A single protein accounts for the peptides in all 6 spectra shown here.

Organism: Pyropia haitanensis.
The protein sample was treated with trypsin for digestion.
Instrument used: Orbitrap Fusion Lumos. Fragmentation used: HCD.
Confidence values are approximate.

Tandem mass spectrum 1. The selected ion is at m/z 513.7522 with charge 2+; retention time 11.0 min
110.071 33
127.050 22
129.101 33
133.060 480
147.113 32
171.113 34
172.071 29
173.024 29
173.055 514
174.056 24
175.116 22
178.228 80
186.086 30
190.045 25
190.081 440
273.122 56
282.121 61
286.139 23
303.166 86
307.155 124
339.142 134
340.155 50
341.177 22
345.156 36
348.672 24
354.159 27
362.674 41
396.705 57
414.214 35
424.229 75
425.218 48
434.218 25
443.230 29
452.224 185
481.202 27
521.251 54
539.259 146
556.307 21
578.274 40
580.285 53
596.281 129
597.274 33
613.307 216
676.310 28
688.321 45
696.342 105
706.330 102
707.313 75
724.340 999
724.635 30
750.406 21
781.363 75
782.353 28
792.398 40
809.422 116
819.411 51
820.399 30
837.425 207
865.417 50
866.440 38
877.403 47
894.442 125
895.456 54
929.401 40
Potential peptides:
#1 GSHGLSGQIGN	0.99
Peak identities: y1 (133.060) | y2 (190.081) | y3 (303.166) | b3 (282.121) | b4 (339.142) | b5 (452.224) | b6 (539.259) | b7 (596.281) | b8 (724.340) | b8^2 (362.674) | b9 (837.425) | b10 (894.442) | y2-H2O (172.071) | y2-NH3 (173.055) | y3-NH3 (286.139) | y9-NH3 (865.417) | b2-H2O (127.050) | b5-H2O (434.218) | b6-H2O (521.251) | b7-H2O (578.274) | b8-H2O (706.330) | b8-NH3 (707.313) | b8-NH3^2 (354.159) | b9-H2O (819.411) | b9-NH3 (820.399) | a5 (424.229) | a8 (696.342) | int GL (171.113) | int GQ (186.086) | int SGQ (273.122) | imm. H (110.071) | y2-NH3 iso1 (174.056)

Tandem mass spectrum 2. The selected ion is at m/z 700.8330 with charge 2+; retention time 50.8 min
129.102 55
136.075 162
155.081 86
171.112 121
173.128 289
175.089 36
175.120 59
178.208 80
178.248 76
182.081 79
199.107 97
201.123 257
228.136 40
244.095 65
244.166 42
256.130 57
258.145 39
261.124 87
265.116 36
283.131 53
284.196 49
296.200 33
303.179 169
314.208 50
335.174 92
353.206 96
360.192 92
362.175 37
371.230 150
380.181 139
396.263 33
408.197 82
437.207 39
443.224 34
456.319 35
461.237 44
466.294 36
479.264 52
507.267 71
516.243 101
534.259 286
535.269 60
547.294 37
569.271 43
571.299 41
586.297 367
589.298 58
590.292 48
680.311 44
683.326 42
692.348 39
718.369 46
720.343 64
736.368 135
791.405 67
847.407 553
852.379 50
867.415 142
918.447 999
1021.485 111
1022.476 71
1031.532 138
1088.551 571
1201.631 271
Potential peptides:
#1 FPYVTQMPGPTY	0.99
Peak identities: y1 (182.081) | y2 (283.131) | y3 (380.181) | y4 (437.207) | y5 (534.259) | b3 (408.197) | b4 (507.267) | b6 (736.368) | b7 (867.415) | b9 (1021.485) | y2-H2O (265.116) | y3-H2O (362.175) | y5-H2O (516.243) | b5-H2O (590.292) | b6-H2O (718.369) | int GPT (256.130) | int PYV (360.192) | int PYVTQ (589.298) | int PYVTQM (720.343) | imm. Y (136.075)

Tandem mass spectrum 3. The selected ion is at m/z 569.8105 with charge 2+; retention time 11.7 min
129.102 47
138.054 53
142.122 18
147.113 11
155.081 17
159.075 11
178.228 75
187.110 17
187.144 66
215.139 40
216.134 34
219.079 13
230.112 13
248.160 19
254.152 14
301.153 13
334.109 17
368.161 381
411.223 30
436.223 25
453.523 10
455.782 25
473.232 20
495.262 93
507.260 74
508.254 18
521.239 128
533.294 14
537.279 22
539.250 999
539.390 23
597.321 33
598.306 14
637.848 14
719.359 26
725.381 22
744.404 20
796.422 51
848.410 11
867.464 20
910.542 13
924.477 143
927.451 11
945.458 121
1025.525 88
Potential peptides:
#1 ITGAAQSVYTK	0.99
Peak identities: y1 (147.113) | y2 (248.160) | y3 (411.223) | y5 (597.321) | y6 (725.381) | y7 (796.422) | y8 (867.464) | y9 (924.477) | y10 (1025.525) | b2 (215.139) | y1-H2O (129.102) | b3-H2O (254.152) | a2 (187.144)

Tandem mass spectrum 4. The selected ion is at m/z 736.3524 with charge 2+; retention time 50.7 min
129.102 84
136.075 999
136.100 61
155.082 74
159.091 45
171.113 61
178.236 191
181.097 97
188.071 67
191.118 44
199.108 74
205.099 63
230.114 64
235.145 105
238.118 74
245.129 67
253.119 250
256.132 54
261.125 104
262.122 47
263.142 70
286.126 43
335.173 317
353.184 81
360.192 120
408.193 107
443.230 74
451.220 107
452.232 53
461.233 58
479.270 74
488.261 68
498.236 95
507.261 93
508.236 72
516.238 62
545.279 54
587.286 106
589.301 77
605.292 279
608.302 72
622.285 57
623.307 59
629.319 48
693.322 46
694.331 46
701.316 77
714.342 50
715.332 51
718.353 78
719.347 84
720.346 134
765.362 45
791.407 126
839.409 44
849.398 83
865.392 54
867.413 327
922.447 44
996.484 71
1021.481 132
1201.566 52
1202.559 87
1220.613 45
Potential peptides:
#1 FPYVTQMPGPTYA	0.99
Peak identities: y2 (253.119) | y4 (451.220) | y5 (508.236) | y6 (605.292) | b2 (245.129) | b3 (408.193) | b4 (507.261) | b5 (608.302) | b7 (867.413) | b9 (1021.481) | y6-H2O (587.286) | b6-H2O (718.353) | b6-NH3 (719.347) | b7-H2O (849.398) | b11-H2O (1201.566) | b11-NH3 (1202.559) | a7 (839.409) | int PG (155.082) | int PT-CO (171.113) | int PT-H2O (181.097) | int PT (199.108) | int TQ (230.114) | int YV-CO (235.145) | int GPT-H2O (238.118) | int GPT (256.132) | int PY (261.125) | int YV (263.142) | int PGPT (353.184) | int PYV (360.192) | int PYVTQ (589.301) | imm. Y (136.075)

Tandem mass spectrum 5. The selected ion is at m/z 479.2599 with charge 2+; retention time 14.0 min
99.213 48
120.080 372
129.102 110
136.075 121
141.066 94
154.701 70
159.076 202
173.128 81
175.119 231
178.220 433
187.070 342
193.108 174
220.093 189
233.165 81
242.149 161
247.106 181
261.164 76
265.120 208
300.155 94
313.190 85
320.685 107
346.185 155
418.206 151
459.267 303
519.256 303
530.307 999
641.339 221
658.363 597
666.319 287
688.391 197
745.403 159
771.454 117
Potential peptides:
#1 GELQAINGR	0.99
Peak identities: y1 (175.119) | y3 (346.185) | y4 (459.267) | y5 (530.307) | y6 (658.363) | y7 (771.454) | b2 (187.070) | b3 (300.155) | y6-NH3 (641.339) | a2 (159.076) | int LQ (242.149)

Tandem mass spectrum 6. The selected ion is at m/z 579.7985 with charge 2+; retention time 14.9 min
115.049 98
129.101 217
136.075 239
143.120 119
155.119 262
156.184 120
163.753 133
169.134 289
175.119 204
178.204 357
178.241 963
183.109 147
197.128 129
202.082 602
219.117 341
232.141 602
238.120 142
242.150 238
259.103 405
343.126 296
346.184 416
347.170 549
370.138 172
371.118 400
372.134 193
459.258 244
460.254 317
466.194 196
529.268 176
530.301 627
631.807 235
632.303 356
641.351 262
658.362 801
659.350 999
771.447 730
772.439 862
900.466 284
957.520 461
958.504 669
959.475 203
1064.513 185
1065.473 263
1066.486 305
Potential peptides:
#1 SNGELQAINGR	0.99
Peak identities: y1 (175.119) | y2 (232.141) | y3 (346.184) | y5 (530.301) | y6 (658.362) | y7 (771.447) | y9 (957.520) | b2 (202.082) | b3 (259.103) | b4-H2O (370.138) | b4-NH3 (371.118)

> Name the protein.
C-phycocyanin alpha chain (cpcA, Q1XDA9, Pyropia yezoensis).

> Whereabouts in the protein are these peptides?
SNGELQAINGR (20-30), GELQAINGR (22-30), ITGAAQSVYTK (52-62), FPYVTQMPGPTY (63-74), FPYVTQMPGPTYA (63-75), GSHGLSGQIGN (138-148).

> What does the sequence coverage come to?
28%, that is 46 of 162 residues.